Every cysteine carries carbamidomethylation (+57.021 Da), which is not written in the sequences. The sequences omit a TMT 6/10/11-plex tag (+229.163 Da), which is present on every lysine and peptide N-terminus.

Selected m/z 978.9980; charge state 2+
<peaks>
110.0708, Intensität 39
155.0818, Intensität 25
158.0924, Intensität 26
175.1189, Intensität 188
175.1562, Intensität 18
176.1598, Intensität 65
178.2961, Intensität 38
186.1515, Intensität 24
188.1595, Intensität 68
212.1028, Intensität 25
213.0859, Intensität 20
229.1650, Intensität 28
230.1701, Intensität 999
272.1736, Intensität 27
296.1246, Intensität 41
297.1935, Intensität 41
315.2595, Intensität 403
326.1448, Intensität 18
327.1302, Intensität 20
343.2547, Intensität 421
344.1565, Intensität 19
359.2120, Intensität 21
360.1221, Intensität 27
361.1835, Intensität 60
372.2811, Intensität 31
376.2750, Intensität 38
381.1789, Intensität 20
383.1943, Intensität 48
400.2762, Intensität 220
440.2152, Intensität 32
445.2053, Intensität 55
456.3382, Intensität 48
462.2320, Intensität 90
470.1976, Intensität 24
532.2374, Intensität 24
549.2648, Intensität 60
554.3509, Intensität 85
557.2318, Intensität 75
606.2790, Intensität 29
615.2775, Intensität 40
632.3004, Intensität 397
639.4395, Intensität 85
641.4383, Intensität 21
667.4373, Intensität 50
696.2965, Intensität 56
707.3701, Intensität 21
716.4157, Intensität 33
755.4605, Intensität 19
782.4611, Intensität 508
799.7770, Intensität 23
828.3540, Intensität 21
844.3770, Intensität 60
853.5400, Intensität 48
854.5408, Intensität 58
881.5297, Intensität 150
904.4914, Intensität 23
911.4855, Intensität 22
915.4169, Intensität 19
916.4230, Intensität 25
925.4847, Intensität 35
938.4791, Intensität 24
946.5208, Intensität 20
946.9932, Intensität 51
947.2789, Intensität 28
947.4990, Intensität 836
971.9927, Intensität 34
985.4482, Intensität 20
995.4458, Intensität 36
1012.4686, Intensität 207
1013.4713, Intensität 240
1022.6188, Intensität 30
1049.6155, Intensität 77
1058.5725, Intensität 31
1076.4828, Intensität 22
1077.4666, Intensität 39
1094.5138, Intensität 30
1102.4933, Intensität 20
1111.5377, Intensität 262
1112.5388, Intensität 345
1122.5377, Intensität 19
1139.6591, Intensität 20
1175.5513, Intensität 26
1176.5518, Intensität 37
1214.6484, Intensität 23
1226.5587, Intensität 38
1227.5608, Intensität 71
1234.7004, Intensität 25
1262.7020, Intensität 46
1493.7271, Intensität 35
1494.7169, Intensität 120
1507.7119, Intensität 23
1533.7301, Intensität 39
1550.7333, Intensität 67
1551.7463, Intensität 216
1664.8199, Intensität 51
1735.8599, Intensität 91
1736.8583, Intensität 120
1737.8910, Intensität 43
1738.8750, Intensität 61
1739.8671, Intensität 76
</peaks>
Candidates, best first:
1. IGPGIDVPAPDM[+15.9949]STGER | 0.99
Modifications: oxidation on M12
Theoretical neutral mass: 1955.9825 Da
Intensity explained: 61%
Cleavages seen: 12 of 16
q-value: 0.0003
Peptide ends: one end was not made by the enzyme
Order not fixed by the main ion series: P3-G4, P8-A9, P10-D11, G15-E16
Ion assignments:
  230.1701 tag ion
  782.4611 b6
  343.2547 b1
  315.2595 a1
  632.3004 y6-CH4SO
  1112.5388 y11-CH4SO iso1
  1111.5377 y11-CH4SO
  1013.4713 y10-CH4SO iso1
  400.2762 b2
  1012.4686 y10-CH4SO
  175.1189 y1
  881.5297 b7
  462.2320 y4
  639.4395 a5
  554.3509 b4
  1049.6155 b9
  361.1835 y3
  844.3770 y8-CH4SO
  549.2648 y5
  696.2965 y6
  445.2053 y4-NH3
  667.4373 b5
  383.1943 int. PGID
  853.5400 a7
  1226.5587 y12-CH4SO
  1493.7271 y15-CH4SO
  372.2811 a2
  360.1221 int. PDM[+15.9949]
  158.0924 y1-NH3
  212.1028 int. GPG
  532.2374 y5-NH3
  381.1789 int. PAPD
  915.4169 y9-CH4SO
  344.1565 y3-NH3

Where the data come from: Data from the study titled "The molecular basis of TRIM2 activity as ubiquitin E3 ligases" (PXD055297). Species in the dataset: Homo sapiens and Mus musculus. Recorded for this sample: method: TMT isobaric labelling, high pH reversed-phase fractionation, nanoLC-MS/MS DDA; fraction: fraction 10. Protein cleavage by trypsin. Peptides were fragmented with HCD.